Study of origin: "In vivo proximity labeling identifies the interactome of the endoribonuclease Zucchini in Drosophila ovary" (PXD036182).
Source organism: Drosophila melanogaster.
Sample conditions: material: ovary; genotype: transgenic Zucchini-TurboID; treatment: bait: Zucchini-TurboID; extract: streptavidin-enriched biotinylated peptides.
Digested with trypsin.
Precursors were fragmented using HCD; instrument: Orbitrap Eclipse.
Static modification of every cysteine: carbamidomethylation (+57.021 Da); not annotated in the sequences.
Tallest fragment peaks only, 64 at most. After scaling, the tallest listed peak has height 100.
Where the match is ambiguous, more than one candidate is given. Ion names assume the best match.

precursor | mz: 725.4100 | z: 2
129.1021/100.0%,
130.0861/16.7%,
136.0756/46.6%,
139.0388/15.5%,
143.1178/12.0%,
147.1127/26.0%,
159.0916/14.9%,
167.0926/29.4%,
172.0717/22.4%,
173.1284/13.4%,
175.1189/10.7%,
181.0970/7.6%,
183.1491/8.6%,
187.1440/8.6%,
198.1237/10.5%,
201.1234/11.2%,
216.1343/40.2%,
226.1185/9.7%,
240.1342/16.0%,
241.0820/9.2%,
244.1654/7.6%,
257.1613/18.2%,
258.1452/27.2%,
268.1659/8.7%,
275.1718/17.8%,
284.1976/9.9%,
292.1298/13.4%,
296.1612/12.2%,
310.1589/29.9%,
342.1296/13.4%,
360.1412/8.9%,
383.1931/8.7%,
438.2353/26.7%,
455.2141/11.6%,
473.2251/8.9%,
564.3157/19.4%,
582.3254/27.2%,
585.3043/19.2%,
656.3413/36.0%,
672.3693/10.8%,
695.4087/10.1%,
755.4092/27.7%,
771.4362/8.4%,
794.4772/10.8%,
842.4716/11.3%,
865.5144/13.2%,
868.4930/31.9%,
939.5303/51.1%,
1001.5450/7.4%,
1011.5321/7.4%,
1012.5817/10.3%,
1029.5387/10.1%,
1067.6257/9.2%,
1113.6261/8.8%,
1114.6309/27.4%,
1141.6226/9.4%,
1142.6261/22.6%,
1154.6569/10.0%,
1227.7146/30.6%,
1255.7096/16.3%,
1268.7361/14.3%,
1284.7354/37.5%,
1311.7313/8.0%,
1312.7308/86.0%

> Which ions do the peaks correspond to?
y1 +K (147.1127) | y2 +Q (275.1718) | y3 +Y (438.2353) | y4 +F (585.3043) | y5 +A (656.3413) | y6 +V (755.4092) | y7 +L (868.4930) | y8 +A (939.5303) | y9 +K (1067.6257) | y10 +S (1154.6569) | b3 +(pyro)-QAI (296.1612) | b4 +S (383.1931) | b6 +KA (582.3254) | b7 +L (695.4087) | b8 +V (794.4772) | b9 +A (865.5144) | b10 +F (1012.5817) | y1-H2O (129.1021) | y1-NH3 (130.0861) | y2-H2O (257.1613) | y2-NH3 (258.1452) | b6-H2O (564.3157) | a3 (268.1659) | int. ALV (284.1976) | imm. Y (136.0756)

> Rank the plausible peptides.
1. (pyro)-QAISKALVAFYQK (prob. 99%)

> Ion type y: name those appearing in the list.
y1, y2, y3, y4, y5, y6, y7, y8, y9 and y10.

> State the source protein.
Small ribosomal subunit protein uS9 (RpS16, Q9W237), residues 88 to 100.

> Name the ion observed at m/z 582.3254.
Assignment for m/z 582.3254: b6, i.e. the first 6 residues (QAISKA), charge 1+.

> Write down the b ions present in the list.
b3, b4, b6, b7, b8, b9 and b10.